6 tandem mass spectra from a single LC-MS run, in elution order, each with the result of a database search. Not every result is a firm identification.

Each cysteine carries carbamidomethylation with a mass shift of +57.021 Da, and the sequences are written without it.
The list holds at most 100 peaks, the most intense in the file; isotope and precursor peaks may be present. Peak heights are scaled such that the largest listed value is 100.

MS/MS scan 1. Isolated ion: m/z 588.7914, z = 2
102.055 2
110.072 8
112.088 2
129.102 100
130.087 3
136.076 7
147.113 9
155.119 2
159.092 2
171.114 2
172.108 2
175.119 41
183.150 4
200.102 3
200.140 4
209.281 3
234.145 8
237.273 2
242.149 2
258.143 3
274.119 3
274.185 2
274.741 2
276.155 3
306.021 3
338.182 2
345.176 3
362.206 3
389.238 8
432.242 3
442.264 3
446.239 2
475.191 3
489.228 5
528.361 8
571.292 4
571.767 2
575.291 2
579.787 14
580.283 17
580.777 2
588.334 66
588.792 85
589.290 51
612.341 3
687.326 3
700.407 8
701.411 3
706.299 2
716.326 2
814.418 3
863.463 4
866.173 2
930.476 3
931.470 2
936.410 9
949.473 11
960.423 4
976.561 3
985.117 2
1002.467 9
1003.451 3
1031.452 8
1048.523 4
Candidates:
1. KASWEERDR, strong
Modified residues: none
Monoisotopic mass: 1175.5683 Da
Bonds covered: 3 of 8
From protein: Small ribosomal subunit protein mS22 (MRPS22, P82650)
Protein positions: 183-191
Protein's organism: Homo sapiens
Residues whose order the peaks leave open: K1-A2, S3-E5, E6-D8
Fragment assignments: 102.06 Imm-E, 112.09 Imm-R-NH3, 159.09 Imm-W, 175.12 y1+, 200.14 b2+, 489.23 y7++, 575.29 y4+, 579.79 precursor-H2O++, 580.28 precursor-NH3++, 588.79 precursor++, 589.29 precursor++ 13C, 960.42 y7-NH3+, 1002.47 b8+, 1031.45 y8-NH3+

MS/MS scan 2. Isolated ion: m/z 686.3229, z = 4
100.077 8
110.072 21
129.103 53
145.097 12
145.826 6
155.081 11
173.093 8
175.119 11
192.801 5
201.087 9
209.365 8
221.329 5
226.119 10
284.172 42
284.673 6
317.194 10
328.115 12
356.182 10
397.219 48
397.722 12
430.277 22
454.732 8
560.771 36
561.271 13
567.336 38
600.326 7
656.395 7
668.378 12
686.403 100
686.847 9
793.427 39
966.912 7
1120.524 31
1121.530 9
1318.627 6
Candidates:
1. ATAEKVNQDM[Oxidation]CMKVPDDPEHLAAR, weak
2. ATAEKVNQDMCM[Oxidation]KVPDDPEHLAAR, weak
From protein: Lambda-crystallin homolog (CRYL1, Q9Y2S2)
Protein positions: 275-298
Protein's organism: Homo sapiens
Fragment assignments (first sequence): 110.07 Imm-H, 145.10 a2+, 155.08 b2-H2O+, 173.09 b2+, 175.12 y1+, 201.09 AE internal, 226.12 b3-H2O+, 284.17 y5++, 284.67 y5++ 13C, 317.19 y3+, 328.12 PDD internal, 397.22 y7++, 397.72 y7++ 13C, 430.28 y4+, 454.73 y8++, 560.77 y10++, 561.27 y10++ 13C, 567.34 y5+, 600.33 b6+, 793.43 y7+, 966.91 b17-NH3++, 1120.52 y10+, 1121.53 y10+ 13C

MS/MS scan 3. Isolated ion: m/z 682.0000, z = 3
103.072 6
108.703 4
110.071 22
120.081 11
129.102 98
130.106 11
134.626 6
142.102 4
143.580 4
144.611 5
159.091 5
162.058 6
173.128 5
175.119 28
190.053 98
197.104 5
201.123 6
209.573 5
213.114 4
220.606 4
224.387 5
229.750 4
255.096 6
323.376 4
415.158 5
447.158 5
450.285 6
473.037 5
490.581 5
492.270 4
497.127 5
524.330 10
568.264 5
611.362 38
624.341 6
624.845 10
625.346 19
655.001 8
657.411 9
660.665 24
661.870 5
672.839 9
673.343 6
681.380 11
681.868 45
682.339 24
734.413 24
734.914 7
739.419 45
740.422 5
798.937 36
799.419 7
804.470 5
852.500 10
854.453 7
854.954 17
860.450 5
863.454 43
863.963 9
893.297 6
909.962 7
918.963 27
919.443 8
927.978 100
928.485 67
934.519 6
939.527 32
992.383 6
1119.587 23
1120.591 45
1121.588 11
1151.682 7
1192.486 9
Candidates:
1. [Acetyl]-M[Oxidation]EEECRVLSIQSHVIR, strong
Modified residues: acetylation on the N-terminus and oxidation on M1
Monoisotopic mass: 2042.9877 Da
Bonds covered: 12 of 15
From protein: Pyridoxal kinase (PDXK, O00764)
Protein positions: 1-16
Protein's organism: Homo sapiens
Residues whose order the peaks leave open: C5-R6, H13-I15
Fragment assignments: 110.07 Imm-H, 162.06 a1+, 173.13 LS-CO internal, 175.12 y1+, 190.05 b1+, 201.12 LS internal, 255.10 b2-CH4SO+, 447.16 b6++, 524.33 y4+, 611.36 y5+, 660.67 precursor-CH4SO+++, 734.41 y12++, 734.91 y12++ 13C, 739.42 y6+, 740.42 y6+ 13C, 798.94 y13++, 852.50 y7+, 854.45 y14-H2O++, 854.95 y14-NH3++, 863.45 y14++, 863.96 y14++ 13C, 893.30 b6+, 918.96 y15-H2O++, 927.98 y15++, 928.49 y15++ 13C, 939.53 y8+, 992.38 b7+, 1151.68 y10+, 1192.49 b9+

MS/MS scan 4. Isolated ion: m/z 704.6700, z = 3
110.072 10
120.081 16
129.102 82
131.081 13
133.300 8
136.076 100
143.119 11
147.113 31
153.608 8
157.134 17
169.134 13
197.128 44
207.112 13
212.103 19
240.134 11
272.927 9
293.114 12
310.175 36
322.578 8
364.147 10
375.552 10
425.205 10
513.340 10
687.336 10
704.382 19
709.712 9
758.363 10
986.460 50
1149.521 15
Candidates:
1. ASAYEALEKYPMAYVDYK, strong
Modified residues: none
Monoisotopic mass: 2110.9921 Da
Bonds covered: 7 of 17
From protein: Mitochondrial import receptor subunit TOM34 (TOMM34, Q15785)
Protein positions: 92-109
Protein's organism: Homo sapiens
Residues whose order the peaks leave open: A1-K9, P11-M12, Y14-V15
Fragment assignments: 129.10 y1-H2O+, 131.08 a2+, 136.08 Imm-Y, 147.11 y1+, 212.10 b3-H2O+, 293.11 YE internal, 310.18 y2+, 364.15 AYE internal, 425.21 y3+, 687.34 y5+, 758.36 y6+, 986.46 y8+, 1149.52 y9+

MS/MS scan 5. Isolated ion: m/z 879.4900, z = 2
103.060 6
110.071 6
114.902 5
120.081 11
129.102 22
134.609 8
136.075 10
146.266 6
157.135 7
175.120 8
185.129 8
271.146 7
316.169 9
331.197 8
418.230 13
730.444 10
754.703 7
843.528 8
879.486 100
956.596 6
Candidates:
1. LAMLEEDLLALKSPSK, strong
Modified residues: none
Monoisotopic mass: 1756.9645 Da
Bonds covered: 6 of 15
From protein: 3-hydroxyisobutyryl-CoA hydrolase, mitochondrial (HIBCH, Q6NVY1)
Protein positions: 222-237
Protein's organism: Homo sapiens
Residues whose order the peaks leave open: L1-A2, L4-L8, A10-K12, P14-K16
Fragment assignments: 129.10 y1-H2O+, 157.14 a2+, 185.13 b2+, 316.17 b3+, 331.20 y3+, 418.23 y4+, 730.44 y7+, 843.53 y8+, 879.49 precursor++

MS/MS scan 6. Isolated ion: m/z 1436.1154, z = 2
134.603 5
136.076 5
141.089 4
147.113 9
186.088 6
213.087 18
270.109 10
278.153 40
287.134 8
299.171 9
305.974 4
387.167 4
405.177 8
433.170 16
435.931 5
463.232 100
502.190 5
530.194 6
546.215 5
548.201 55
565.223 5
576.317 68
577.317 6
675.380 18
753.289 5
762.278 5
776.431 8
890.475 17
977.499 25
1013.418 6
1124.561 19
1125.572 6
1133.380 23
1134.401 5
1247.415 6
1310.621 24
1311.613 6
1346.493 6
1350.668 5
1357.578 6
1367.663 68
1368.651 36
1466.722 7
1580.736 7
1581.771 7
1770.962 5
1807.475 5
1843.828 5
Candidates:
1. ASPDGYDCYFDNVGGEFSNTVIGQMK, strong
Modified residues: only the fixed ones
Monoisotopic mass: 2870.2164 Da
Bonds covered: 12 of 25
From protein: Prostaglandin reductase 1 (PTGR1, Q14914)
Protein positions: 206-231
Protein's organism: Homo sapiens
Residues whose order the peaks leave open: A1-N12, G15-E16, G23-Q24
Fragment assignments: 136.08 Imm-Y, 147.11 y1+, 186.09 GQ internal, 213.09 PD internal, 270.11 PDG internal, 278.15 y2+, 299.17 IGQ internal, 433.17 PDGY internal, 463.23 y4+, 548.20 PDGYD internal, 576.32 y5+, 577.32 y5+ 13C, 675.38 y6+, 776.43 y7+, 890.48 y8+, 977.50 y9+, 1124.56 y10+, 1125.57 y10+ 13C, 1310.62 y12+, 1311.61 y12+ 13C, 1367.66 y13+, 1466.72 y14+

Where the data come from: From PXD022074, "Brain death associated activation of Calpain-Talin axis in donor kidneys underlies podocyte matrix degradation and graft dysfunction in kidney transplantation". Sample: Homo sapiens. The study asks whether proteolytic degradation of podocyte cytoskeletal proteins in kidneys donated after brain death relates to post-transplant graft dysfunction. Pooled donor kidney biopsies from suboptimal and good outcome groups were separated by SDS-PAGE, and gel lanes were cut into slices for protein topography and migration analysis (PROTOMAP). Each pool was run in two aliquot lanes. The sample was digested using trypsin. For these measurements the instrument was Q Exactive HF.